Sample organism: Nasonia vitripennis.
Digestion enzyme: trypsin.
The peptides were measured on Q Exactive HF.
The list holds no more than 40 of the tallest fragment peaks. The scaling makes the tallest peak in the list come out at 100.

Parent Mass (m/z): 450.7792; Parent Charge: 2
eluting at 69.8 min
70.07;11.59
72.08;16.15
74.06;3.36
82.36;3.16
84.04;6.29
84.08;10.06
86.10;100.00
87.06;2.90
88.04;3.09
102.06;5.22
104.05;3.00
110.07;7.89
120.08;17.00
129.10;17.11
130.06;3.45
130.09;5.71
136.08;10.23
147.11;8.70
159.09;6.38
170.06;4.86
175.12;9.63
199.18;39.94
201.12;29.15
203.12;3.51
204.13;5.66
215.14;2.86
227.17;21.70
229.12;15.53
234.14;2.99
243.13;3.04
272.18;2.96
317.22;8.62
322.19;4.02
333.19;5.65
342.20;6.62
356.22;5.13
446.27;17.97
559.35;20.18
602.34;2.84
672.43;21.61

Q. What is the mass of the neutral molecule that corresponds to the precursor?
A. Neutral mass: 899.544 Da; formula: (m/z − 1.00728) × 2.

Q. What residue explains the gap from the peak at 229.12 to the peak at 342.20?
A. For a gap of 113.08, the match is leucine or isoleucine (L/I), with residue mass 113.08.

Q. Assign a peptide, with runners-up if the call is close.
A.
#1 DILLLASR: 99%

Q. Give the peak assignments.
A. 86.10 (immonium L/I); 199.18 (internal IL-28); 201.12 (a2); 227.17 (internal IL); 672.43 (y6); 559.35 (y5); 446.27 (y4); 229.12 (b2); 175.12 (y1); 342.20 (b3); 333.19 (y3); 88.04 (a1)

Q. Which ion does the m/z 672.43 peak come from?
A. The ion at m/z 672.43 is y6, corresponding to the last 6 residues (LLLASR), charge 1+.

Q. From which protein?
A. Tetratricopeptide repeat protein 37 (A0A7M6UF77), residues 741 to 748.

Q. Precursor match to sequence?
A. Error in ppm: -0.2 (calculated m/z 450.7793).